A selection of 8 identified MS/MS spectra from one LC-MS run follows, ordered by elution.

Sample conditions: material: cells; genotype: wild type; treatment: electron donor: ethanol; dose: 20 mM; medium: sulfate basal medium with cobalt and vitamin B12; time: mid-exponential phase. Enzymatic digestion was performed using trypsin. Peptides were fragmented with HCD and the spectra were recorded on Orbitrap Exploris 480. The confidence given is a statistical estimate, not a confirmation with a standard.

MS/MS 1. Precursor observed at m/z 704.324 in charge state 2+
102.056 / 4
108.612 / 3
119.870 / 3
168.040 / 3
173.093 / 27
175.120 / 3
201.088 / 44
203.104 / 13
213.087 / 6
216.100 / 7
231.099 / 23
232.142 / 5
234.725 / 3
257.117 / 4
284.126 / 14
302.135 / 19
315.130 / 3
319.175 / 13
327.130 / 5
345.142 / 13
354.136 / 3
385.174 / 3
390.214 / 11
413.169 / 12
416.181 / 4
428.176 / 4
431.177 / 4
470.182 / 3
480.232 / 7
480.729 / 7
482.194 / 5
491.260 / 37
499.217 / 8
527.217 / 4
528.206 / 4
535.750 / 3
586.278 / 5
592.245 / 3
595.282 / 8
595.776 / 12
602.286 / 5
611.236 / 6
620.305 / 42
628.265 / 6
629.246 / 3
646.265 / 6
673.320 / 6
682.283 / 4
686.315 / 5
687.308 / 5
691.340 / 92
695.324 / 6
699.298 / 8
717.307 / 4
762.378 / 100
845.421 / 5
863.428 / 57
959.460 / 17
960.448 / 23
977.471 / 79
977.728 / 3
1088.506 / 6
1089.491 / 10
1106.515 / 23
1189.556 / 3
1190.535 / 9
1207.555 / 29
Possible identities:
1) AETENTAAETASGR (very strong, 99%)
Peak annotations:
m/z 175.120: y1
m/z 232.142: y2
m/z 319.175: y3
m/z 390.214: y4
m/z 491.260: y5
m/z 620.305: y6
m/z 691.340: y7
m/z 762.378: y8
m/z 863.428: y9
m/z 977.471: y10
m/z 1106.515: y11
m/z 1207.555: y12
m/z 201.088: b2
m/z 302.135: b3
m/z 431.177: b4
m/z 646.265: b6
m/z 717.307: b7
m/z 602.286: y6-18
m/z 673.320: y7-18
m/z 845.421: y9-18
m/z 959.460: y10-18
m/z 960.448: y10-17
m/z 480.232: y10-18^2
m/z 480.729: y10-17^2
m/z 1088.506: y11-18
m/z 1089.491: y11-17
m/z 1189.556: y12-18
m/z 1190.535: y12-17
m/z 595.282: y12-18^2
m/z 595.776: y12-17^2
m/z 284.126: b3-18
m/z 413.169: b4-18
m/z 527.217: b5-18
m/z 628.265: b6-18
m/z 629.246: b6-17
m/z 699.298: b7-18
m/z 173.093: a2
m/z 695.324: prec-18^2
m/z 203.104: internal ET-28
m/z 213.087: internal ET-18
m/z 216.100: internal NT
m/z 231.099: internal ET
m/z 327.130: internal TEN-18
m/z 345.142: internal TEN
m/z 416.181: internal ENTA
m/z 102.056: Imm-E

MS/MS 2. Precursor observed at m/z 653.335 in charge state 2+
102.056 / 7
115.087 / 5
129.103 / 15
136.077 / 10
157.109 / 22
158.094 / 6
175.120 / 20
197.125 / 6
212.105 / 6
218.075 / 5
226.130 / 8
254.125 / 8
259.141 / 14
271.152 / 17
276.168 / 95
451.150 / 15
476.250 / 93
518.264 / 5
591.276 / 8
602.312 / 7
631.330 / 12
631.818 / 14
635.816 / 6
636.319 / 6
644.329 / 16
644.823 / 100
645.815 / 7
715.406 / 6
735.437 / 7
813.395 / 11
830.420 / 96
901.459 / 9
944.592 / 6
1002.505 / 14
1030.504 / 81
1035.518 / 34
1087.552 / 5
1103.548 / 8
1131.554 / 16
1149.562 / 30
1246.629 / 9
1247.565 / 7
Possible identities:
1) RNPAYLDAETR (very strong, 99%)
Peak annotations:
m/z 175.120: y1
m/z 276.168: y2
m/z 476.250: y4
m/z 591.276: y5
m/z 1035.518: y9
m/z 518.264: y9^2
m/z 1149.562: y10
m/z 271.152: b2
m/z 602.312: b5
m/z 830.420: b7
m/z 901.459: b8
m/z 1030.504: b9
m/z 1131.554: b10
m/z 157.109: y1-18
m/z 158.094: y1-17
m/z 259.141: y2-17
m/z 254.125: b2-17
m/z 813.395: b7-17
m/z 1002.505: a9
m/z 644.329: prec-18^2
m/z 644.823: prec-17^2
m/z 212.105: internal NP
m/z 102.056: Imm-E
m/z 136.077: Imm-Y

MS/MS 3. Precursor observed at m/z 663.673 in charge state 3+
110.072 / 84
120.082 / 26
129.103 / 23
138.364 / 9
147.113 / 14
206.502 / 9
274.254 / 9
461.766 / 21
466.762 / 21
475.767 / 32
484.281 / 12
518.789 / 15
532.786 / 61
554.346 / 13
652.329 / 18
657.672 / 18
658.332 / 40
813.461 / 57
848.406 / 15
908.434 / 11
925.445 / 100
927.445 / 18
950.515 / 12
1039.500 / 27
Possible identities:
1) RAGAVVTASHNPSEFNGFK (strong, 90%)
Peak annotations:
m/z 147.113: y1
m/z 925.445: y8
m/z 1039.500: y9
m/z 554.346: b6
m/z 813.461: b9
m/z 950.515: b10
m/z 475.767: b10^2
m/z 532.786: b11^2
m/z 848.406: b17^2
m/z 129.103: y1-18
m/z 908.434: y18-17^2
m/z 466.762: b10-18^2
m/z 657.672: prec-18^3
m/z 110.072: Imm-H
m/z 120.082: Imm-F

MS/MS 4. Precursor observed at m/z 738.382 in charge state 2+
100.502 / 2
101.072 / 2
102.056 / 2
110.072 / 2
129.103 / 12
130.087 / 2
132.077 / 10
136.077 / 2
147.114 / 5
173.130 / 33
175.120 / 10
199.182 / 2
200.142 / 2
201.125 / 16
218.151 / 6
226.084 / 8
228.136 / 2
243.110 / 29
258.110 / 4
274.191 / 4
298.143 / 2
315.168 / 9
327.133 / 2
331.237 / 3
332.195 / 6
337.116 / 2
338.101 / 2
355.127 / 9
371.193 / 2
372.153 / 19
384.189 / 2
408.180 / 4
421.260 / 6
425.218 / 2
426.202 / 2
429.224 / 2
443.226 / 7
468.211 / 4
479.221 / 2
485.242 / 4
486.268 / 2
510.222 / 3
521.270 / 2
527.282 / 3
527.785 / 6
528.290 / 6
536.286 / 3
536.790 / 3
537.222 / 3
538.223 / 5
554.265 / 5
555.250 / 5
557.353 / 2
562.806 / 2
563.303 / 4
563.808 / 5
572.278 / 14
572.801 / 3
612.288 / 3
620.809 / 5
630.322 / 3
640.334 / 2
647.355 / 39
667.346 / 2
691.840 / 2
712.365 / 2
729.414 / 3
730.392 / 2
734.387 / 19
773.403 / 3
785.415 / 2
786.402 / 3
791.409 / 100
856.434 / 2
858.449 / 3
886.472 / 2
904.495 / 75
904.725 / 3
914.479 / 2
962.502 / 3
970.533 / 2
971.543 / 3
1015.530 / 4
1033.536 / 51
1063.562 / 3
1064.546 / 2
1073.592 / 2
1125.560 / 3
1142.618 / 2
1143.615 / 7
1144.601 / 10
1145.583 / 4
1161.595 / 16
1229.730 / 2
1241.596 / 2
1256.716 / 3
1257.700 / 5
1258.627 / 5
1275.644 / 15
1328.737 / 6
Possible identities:
1) SINQELGSPEFVR (very strong, 99%)
Peak annotations:
m/z 175.120: y1
m/z 274.191: y2
m/z 421.260: y3
m/z 647.355: y5
m/z 734.387: y6
m/z 791.409: y7
m/z 904.495: y8
m/z 1033.536: y9
m/z 1161.595: y10
m/z 1275.644: y11
m/z 201.125: b2
m/z 315.168: b3
m/z 443.226: b4
m/z 630.322: y5-17
m/z 773.403: y7-18
m/z 1015.530: y9-18
m/z 298.143: b3-17
m/z 425.218: b4-18
m/z 426.202: b4-17
m/z 554.265: b5-18
m/z 667.346: b6-18
m/z 173.130: a2
m/z 200.142: internal IN-28
m/z 228.136: internal IN
m/z 243.110: internal NQ
m/z 258.110: internal QE
m/z 371.193: internal QEL
m/z 372.153: internal NQE
m/z 485.242: internal INQE
m/z 101.072: Imm-Q
m/z 102.056: Imm-E

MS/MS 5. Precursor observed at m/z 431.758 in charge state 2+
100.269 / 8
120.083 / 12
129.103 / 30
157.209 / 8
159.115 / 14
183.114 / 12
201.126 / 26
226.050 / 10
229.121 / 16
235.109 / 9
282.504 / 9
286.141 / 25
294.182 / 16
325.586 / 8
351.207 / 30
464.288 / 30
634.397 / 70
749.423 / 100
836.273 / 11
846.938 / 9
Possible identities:
1) LDGIIGFK (very strong, 99%)
Peak annotations:
m/z 294.182: y2
m/z 351.207: y3
m/z 464.288: y4
m/z 634.397: y6
m/z 749.423: y7
m/z 229.121: b2
m/z 286.141: b3
m/z 129.103: y1-18
m/z 201.126: a2
m/z 120.083: Imm-F

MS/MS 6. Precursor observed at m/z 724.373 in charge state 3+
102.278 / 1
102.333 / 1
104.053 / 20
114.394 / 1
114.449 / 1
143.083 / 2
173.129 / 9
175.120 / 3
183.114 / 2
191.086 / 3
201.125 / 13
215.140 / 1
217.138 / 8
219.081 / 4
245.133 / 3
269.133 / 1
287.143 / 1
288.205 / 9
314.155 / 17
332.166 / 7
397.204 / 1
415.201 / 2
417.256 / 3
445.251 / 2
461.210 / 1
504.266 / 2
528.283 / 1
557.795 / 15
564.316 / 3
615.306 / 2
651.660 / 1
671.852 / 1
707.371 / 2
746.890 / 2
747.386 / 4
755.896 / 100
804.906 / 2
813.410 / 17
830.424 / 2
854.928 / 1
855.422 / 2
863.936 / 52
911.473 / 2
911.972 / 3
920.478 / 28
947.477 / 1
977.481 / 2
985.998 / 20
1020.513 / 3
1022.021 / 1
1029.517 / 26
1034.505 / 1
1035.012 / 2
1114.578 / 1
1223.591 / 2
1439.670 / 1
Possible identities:
1) ISMLTDPALDAGRHEFELR (very strong, 99%)
Peak annotations:
m/z 175.120: y1
m/z 288.205: y2
m/z 564.316: y4
m/z 830.424: y6
m/z 1114.578: y9
m/z 557.795: y9^2
m/z 615.306: y10^2
m/z 671.852: y11^2
m/z 707.371: y12^2
m/z 755.896: y13^2
m/z 813.410: y14^2
m/z 863.936: y15^2
m/z 920.478: y16^2
m/z 985.998: y17^2
m/z 1029.517: y18^2
m/z 201.125: b2
m/z 332.166: b3
m/z 445.251: b4
m/z 746.890: y13-18^2
m/z 747.386: y13-17^2
m/z 854.928: y15-18^2
m/z 855.422: y15-17^2
m/z 911.473: y16-18^2
m/z 911.972: y16-17^2
m/z 977.481: y17-17^2
m/z 1020.513: y18-18^2
m/z 183.114: b2-18
m/z 314.155: b3-18
m/z 528.283: b5-18
m/z 173.129: a2
m/z 417.256: a4
m/z 191.086: internal SM-28
m/z 215.140: internal LT
m/z 217.138: internal ML-28
m/z 219.081: internal SM
m/z 245.133: internal ML
m/z 461.210: internal MLTD
m/z 104.053: Imm-M

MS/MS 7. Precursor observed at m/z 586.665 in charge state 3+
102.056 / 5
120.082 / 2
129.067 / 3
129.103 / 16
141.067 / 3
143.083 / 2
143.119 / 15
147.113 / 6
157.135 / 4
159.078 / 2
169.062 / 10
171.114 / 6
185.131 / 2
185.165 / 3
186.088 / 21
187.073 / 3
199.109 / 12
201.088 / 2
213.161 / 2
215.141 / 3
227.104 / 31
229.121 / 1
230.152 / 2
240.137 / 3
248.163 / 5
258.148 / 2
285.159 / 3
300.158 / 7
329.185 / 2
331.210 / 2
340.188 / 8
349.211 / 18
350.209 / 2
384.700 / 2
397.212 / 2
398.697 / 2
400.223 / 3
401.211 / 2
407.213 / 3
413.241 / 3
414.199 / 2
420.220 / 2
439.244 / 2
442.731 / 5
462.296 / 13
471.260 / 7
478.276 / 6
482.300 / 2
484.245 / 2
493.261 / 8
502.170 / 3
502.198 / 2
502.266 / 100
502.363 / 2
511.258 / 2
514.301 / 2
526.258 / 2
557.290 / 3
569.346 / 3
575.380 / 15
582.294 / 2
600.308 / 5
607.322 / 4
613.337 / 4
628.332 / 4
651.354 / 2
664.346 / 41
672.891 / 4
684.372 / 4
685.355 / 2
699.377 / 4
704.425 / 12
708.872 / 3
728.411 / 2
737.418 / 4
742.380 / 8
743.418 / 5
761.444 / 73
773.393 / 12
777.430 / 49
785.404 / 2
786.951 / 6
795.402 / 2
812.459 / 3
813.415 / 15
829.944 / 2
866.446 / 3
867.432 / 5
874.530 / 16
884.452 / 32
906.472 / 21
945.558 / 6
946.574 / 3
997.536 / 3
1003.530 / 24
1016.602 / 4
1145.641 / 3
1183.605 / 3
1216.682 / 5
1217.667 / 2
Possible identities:
1) GQVEKAEAALGEIITTK (very strong, 99%)
Peak annotations:
m/z 147.113: y1
m/z 248.163: y2
m/z 349.211: y3
m/z 462.296: y4
m/z 575.380: y5
m/z 704.425: y6
m/z 761.444: y7
m/z 874.530: y8
m/z 945.558: y9
m/z 1016.602: y10
m/z 1145.641: y11
m/z 1216.682: y12
m/z 672.891: y13^2
m/z 737.418: y14^2
m/z 786.951: y15^2
m/z 186.088: b2
m/z 285.159: b3
m/z 414.199: b4
m/z 613.337: b6
m/z 742.380: b7
m/z 813.415: b8
m/z 407.213: b8^2
m/z 884.452: b9
m/z 442.731: b9^2
m/z 997.536: b10
m/z 1183.605: b12
m/z 129.103: y1-18
m/z 230.152: y2-18
m/z 728.411: y14-18^2
m/z 169.062: b2-17
m/z 795.402: b8-18
m/z 398.697: b8-17^2
m/z 866.446: b9-18
m/z 867.432: b9-17
m/z 300.158: internal LGE
m/z 329.185: internal EKA
m/z 400.223: internal KAEA
m/z 413.241: internal LGEI
m/z 102.056: Imm-E
Likely also present: GIPEIGEFVGR (2+), giving b2 171.114, y3 331.210, b4 397.212, y5 607.322, y6 664.346, y7 777.430, y8 906.472, y9 1003.530

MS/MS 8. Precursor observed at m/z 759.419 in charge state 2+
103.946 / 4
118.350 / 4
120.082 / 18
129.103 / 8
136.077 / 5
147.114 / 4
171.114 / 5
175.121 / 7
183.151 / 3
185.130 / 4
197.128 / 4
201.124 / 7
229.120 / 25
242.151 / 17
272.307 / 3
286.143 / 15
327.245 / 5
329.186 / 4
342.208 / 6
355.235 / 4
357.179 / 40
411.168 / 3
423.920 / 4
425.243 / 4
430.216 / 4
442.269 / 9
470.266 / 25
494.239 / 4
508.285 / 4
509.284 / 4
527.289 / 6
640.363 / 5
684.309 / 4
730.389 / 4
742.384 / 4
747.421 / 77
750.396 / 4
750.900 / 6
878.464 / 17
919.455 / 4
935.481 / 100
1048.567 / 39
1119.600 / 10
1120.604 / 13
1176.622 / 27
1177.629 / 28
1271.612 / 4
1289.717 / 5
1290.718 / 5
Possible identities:
1) IDLGALGMPFQVTR (very strong, 99%)
Peak annotations:
m/z 175.121: y1
m/z 747.421: y6
m/z 878.464: y7
m/z 935.481: y8
m/z 1048.567: y9
m/z 1119.600: y10
m/z 1176.622: y11
m/z 1289.717: y12
m/z 229.120: b2
m/z 342.208: b3
m/z 470.266: b5
m/z 640.363: b7
m/z 730.389: y6-17
m/z 201.124: a2
m/z 442.269: a5
m/z 750.900: prec-17^2
m/z 171.114: internal LG
m/z 185.130: internal AL
m/z 242.151: internal LGA
m/z 286.143: internal DLG
m/z 329.186: internal QVT
m/z 355.235: internal LGAL
m/z 357.179: internal DLGA
m/z 120.082: Imm-F
m/z 1120.604: y10+i
m/z 1177.629: y11+i
m/z 1290.718: y12+i